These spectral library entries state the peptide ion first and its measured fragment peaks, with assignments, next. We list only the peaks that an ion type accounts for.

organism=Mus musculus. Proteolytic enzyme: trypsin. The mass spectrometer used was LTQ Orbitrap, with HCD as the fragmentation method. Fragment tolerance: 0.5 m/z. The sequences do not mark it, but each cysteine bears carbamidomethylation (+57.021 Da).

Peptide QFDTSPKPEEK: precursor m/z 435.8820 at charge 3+
120.08 | 61 "imm F"
129.14 | 80 "y1-H2O"
147.13 | 40 "y1"
248.19 | 13 "a2"
258.18 | 51 "b2-H2O or y2-H2O"
276.28 | 48 "y2 or b2"
364.25 | 41 "y6++"
407.77 | 42 "y7++"
430.19 | 80 "parent-H2O+++"
458.34 | 34 "y8++"
484.27 | 11 "y4-H2O"
502.28 | 100 "y4"
503.23 | 27 "y4 13C"
506.80 | 14 "b9-H2O++ or y9-H2O++"
515.72 | 25 "y9++ or b9++"
613.40 | 26 "y5-NH3"
630.42 | 21 "y5"
727.46 | 44 "y6"
728.44 | 17 "y6 13C"
814.46 | 14 "y7"
Assignment confidence: near certain, 99%

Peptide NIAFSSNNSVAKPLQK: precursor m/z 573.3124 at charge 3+
147.06 | 9 "y1"
200.21 | 100 "a2"
211.16 | 7 "b2-NH3"
228.19 | 31 "b2"
258.13 | 7 "y2-NH3"
299.22 | 19 "b3"
371.18 | 14 "y3-NH3"
485.26 | 32 "y4"
549.99 | 7 "y10++"
593.36 | 8 "y11++"
636.89 | 8 "y12++"
684.40 | 10 "y6"
710.84 | 19 "y13++"
745.90 | 27 "y14++"
783.47 | 7 "y7"
870.52 | 10 "y8"
984.62 | 6 "y9"
Assignment confidence: near certain, 99%

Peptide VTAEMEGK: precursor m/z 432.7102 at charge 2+
104.07 | 13 "imm M"
129.14 | 63 "y1-H2O"
147.10 | 26 "y1"
173.11 | 92 "a2"
183.08 | 20 "b2-H2O"
186.13 | 14 "y2-H2O"
201.16 | 52 "b2"
204.23 | 45 "y2"
254.23 | 17 "b3-H2O"
333.21 | 23 "y3"
464.17 | 30 "y4"
593.24 | 28 "y5"
664.35 | 100 "y6"
665.32 | 31 "y6 13C"
765.36 | 70 "y7"
766.34 | 26 "y7 13C"
Assignment confidence: near certain, 99%